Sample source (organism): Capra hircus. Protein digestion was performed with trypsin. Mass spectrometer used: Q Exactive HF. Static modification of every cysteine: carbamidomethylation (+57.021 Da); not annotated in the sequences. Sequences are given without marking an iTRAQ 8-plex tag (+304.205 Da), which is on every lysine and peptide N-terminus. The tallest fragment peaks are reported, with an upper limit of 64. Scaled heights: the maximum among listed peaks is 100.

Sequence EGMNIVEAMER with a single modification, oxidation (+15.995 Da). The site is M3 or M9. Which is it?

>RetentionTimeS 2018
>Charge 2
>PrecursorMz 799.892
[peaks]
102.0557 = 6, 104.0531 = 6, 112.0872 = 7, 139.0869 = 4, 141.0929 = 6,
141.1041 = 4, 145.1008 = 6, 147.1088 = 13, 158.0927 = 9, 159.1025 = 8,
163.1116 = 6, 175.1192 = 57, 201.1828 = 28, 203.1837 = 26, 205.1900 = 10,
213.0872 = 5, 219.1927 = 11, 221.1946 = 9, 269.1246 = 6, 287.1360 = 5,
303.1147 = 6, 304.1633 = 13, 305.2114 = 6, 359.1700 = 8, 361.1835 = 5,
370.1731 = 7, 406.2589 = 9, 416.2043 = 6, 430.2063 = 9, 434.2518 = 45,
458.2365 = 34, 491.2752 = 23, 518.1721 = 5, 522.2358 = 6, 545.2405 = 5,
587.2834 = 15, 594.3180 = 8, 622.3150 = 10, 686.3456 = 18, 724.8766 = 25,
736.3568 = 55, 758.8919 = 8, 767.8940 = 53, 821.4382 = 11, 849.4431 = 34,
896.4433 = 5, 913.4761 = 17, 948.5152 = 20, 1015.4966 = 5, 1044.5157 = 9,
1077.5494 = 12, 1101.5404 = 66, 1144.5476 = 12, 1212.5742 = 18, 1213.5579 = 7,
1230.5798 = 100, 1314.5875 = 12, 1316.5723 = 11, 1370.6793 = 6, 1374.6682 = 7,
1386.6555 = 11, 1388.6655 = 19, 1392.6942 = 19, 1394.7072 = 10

The signal assigned to b4 at 736.3568, b5 at 849.4431 and b6 at 948.5152 is compatible with M9 and not with M3. Site: M9. Peptide: EGMNIVEAM[Oxidation]ER.

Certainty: almost certain
Peak assignments: 102.0557 = imm(E); 104.0531 = imm(M); 112.0872 = imm(R-NH3); 158.0927 = y1-NH3; 175.1192 = y1; 287.1360 = y2-NH3; 304.1633 = y2; 305.2114 = whole tag; 406.2589 = a1; 434.2518 = b1; 458.2365 = y4-CH4SO; 491.2752 = b2; 522.2358 = y4; 594.3180 = a3; 622.3150 = b3; 686.3456 = y6-CH4SO; 736.3568 = b4; 767.8940 = prec-CH4SO 2+; 849.4431 = b5; 913.4761 = y8-CH4SO; 948.5152 = b6; 1044.5157 = y9-CH4SO; 1077.5494 = b7; 1101.5404 = y10-CH4SO